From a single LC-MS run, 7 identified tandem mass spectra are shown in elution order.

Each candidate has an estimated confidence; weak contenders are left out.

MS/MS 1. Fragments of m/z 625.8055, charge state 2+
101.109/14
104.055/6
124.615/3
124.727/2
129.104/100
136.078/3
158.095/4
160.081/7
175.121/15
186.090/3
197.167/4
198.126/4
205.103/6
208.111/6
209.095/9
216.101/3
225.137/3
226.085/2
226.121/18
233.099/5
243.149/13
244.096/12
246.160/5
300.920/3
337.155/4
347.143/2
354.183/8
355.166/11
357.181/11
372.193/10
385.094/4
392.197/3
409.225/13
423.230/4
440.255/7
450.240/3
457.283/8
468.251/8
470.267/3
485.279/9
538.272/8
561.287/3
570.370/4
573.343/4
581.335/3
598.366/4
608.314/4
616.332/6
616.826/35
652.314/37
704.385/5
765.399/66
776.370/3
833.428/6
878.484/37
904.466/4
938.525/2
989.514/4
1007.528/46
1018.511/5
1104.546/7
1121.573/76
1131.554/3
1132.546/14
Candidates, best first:
  MTNAEMANIQK [probable]
Error: +13.5 ppm
Stretches of unproven order: M1-T2, A7-K11
Interpreted peaks: y1-H2O = 129.104, imm K = 101.109, y4-NH3 = 485.279, a2 = 205.103, imm M = 104.055, y7 = 833.428, y6 = 704.385, y9 = 1018.511, b2 = 233.099, y8 = 904.466, y5 = 573.343, b3 = 347.143
Further peaks fit a co-eluting peptide: KNEIINEYAR (2+), giving y1 = 175.121, b2 = 243.149, y2 = 246.160, b3 = 372.193, y3 = 409.225, y4 = 538.272, b5 = 598.366, y5 = 652.314, y6 = 765.399, y7 = 878.484, y8 = 1007.528, y9 = 1121.573

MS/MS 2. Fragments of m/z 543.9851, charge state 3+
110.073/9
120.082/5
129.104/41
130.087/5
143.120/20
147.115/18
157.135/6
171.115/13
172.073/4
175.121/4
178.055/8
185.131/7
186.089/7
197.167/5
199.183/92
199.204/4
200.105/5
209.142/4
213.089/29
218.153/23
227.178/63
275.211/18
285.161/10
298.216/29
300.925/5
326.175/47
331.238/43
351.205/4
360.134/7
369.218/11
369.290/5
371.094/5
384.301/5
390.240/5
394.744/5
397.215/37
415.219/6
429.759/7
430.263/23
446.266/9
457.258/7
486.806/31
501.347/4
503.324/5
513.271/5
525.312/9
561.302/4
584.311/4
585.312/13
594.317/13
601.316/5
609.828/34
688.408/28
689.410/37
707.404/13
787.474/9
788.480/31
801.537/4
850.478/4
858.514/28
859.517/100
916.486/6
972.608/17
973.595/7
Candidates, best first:
  KIGIPSNNVLHANPR [probable]
Error: +13.7 ppm
Stretches of unproven order: K1-I4, S6-V9, A12-P14
Interpreted peaks: y11++ = 609.828, y6 = 707.404, y5 = 594.317, imm H = 110.073, y4 = 457.258, y11-NH3++ = 601.316, y10++ = 561.302, y1 = 175.121

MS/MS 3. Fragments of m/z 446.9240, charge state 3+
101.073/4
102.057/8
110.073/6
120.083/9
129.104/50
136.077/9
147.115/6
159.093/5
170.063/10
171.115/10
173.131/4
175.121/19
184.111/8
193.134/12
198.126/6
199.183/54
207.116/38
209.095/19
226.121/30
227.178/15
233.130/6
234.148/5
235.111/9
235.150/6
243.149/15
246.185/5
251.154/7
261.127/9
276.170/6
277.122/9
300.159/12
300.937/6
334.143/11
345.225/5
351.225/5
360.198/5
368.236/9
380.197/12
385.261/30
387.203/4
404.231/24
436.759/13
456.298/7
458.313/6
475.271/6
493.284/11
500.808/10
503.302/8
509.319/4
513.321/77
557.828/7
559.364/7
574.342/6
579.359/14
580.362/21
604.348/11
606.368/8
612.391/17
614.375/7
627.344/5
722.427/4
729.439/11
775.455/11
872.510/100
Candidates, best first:
  LHELLETVQTR [confident]
Error: +14.8 ppm
Stretches of unproven order: L1-H2
Interpreted peaks: y3 = 404.231, y1 = 175.121, y4-H2O++ = 243.149, b3 = 380.197, y5 = 604.348, b4 = 493.284, imm E = 102.057, y4 = 503.302, b5 = 606.368, b2 = 251.154, y2 = 276.170, imm H = 110.073, b4-H2O = 475.271, imm Q = 101.073, y3-NH3 = 387.203
Further peaks fit a co-eluting peptide: LLNKPYVGAPLR (3+), giving b2 = 227.178, y3 = 385.261, y4 = 456.298, y5 = 513.321, y6 = 612.391, b6 = 729.439, y7 = 775.455, y8 = 872.510

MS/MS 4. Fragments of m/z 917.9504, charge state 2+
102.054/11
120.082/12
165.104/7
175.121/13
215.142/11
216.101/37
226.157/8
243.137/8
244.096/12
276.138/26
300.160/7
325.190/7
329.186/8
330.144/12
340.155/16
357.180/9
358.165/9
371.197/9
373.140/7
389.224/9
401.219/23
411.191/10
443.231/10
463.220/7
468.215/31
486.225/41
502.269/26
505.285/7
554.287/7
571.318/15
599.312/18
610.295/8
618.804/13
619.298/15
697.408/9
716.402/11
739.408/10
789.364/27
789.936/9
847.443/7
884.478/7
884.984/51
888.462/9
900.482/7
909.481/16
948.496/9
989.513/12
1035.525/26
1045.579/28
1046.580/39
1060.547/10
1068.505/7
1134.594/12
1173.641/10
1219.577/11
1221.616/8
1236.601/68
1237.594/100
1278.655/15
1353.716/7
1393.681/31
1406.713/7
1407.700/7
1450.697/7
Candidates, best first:
  ELDAGLPATQETFNSNK [probable]
Error: +6.4 ppm
Stretches of unproven order: E1-L2, P7-A8, T9-K17
Interpreted peaks: y11 = 1236.601, b5 = 486.225, b5-H2O = 468.215, b6 = 599.312, b3-H2O = 340.155, a6 = 571.318, y11++ = 618.804, imm F = 120.082, int(DAG) = 244.096, a1 = 102.054, a2 = 215.142, y11-NH3 = 1219.577, b4-H2O = 411.191, int(LDAG) = 357.180, b3 = 358.165, y11-NH3++ = 610.295, b2 = 243.137, y13 = 1406.713, int(LDA) = 300.160, y9 = 1068.505

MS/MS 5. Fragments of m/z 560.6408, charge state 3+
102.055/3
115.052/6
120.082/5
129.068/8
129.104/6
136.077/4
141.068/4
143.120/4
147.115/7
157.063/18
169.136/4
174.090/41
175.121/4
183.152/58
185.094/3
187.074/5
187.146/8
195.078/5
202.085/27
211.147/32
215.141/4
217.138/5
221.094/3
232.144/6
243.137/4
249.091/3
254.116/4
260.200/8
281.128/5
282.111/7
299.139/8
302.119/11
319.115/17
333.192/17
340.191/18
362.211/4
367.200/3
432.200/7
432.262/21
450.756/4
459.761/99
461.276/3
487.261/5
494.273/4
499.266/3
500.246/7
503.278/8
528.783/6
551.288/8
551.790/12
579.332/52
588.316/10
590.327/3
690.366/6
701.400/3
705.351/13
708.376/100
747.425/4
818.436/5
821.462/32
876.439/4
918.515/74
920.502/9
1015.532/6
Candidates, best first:
  ADPFIHGQLIGNIER [probable]
Error: +12.8 ppm
Stretches of unproven order: A1-D2, P3-L9, G11-E14
Interpreted peaks: y5 = 588.316, imm F = 120.082, b2 = 187.074, y1 = 175.121, y13++ = 747.425, imm E = 102.055, y6 = 701.400

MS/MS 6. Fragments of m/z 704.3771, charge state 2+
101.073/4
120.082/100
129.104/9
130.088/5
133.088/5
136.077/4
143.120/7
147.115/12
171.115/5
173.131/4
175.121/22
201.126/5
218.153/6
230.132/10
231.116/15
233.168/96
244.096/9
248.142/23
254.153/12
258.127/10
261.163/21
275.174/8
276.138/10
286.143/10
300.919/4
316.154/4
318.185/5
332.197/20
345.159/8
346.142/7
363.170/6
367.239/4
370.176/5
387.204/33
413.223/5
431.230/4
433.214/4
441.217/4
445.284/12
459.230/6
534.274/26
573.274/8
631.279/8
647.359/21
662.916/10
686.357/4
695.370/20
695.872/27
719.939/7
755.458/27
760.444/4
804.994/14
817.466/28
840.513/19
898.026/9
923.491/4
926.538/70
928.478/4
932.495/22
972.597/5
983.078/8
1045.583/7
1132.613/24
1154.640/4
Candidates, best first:
  QFSLDGLLFPDR [confident]
Error: +14.4 ppm
Stretches of unproven order: Q1-F2, P10-D11
Interpreted peaks: imm F = 120.082, y3 = 387.204, y7 = 817.466, p-H2O++ 13C = 695.872, y4 = 534.274, y10 = 1132.613, a2 = 248.142, y1 = 175.121, y8 = 932.495, y5 = 647.359, p-H2O++ = 695.370, b2 = 276.138, b2-H2O = 258.127, int(LDG) = 286.143, b6-NH3 = 631.279, b3-H2O = 345.159, b5-H2O = 573.274, b3-NH3 = 346.142, y9 = 1045.583, int(GL-CO) = 143.120, b3 = 363.170, b4-NH3 = 459.230, int(GL) = 171.115, int(SL) = 201.126, y3-NH3 = 370.176, a1 = 101.073, int(SLD) = 316.154, y6 = 760.444, int(SL-CO) = 173.131
Further peaks fit a co-eluting peptide: FLGDAVANPVRPFVAIIGGAK (3+), giving y1 = 147.115, y2 = 218.153, b2 = 261.163, y3 = 275.174, b3 = 318.185, y4 = 332.197, b4 = 433.214, y5 = 445.284, y10 = 972.597

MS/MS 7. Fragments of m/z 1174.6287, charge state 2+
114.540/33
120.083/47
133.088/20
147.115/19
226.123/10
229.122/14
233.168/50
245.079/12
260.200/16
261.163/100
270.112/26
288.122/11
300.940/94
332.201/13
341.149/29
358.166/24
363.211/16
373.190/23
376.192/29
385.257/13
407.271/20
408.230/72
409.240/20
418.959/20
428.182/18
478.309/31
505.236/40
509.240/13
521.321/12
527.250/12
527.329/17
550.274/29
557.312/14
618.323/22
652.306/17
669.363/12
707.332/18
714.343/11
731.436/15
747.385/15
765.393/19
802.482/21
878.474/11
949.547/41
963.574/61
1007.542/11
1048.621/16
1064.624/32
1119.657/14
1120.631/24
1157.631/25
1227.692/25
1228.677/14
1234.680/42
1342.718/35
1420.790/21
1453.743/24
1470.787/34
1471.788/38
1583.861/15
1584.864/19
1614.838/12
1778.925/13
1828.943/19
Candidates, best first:
  FLFIDEIQDYTPFQLAFLK [confident]
Error: +12.3 ppm
Stretches of unproven order: F1-L2, D5-E6, P12-L15
Interpreted peaks: b2 = 261.163, b3 = 408.230, y8 = 963.574, a2 = 233.168, imm F = 120.083, int(FIDE) = 505.236, y12 13C = 1471.788, y11 = 1342.718, y12 = 1470.787, y9 = 1064.624, y4 = 478.309, int(FID) = 376.192, y10 = 1227.692, y12-NH3 = 1453.743, int(IDE) = 358.166, int(PFQ) = 373.190, y3 = 407.271, y1 = 147.115, y13 13C = 1584.864, b6 = 765.393, y2 = 260.200, y13 = 1583.861, b6-H2O = 747.385, int(PFQLA) = 557.312, int(ID) = 229.122, int(LAF) = 332.201, int(DE) = 245.079, b4 = 521.321, b7 = 878.474

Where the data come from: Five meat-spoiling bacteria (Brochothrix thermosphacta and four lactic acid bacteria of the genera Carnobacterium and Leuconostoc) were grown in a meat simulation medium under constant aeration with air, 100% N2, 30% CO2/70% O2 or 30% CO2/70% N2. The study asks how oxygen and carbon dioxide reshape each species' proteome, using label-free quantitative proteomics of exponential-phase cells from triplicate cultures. Recorded for this sample: material: bacterial cells; medium: meat simulation medium; time: exponential growth phase. Cleavage enzyme: trypsin. Fragmentation: HCD; instrument: Q Exactive HF-X.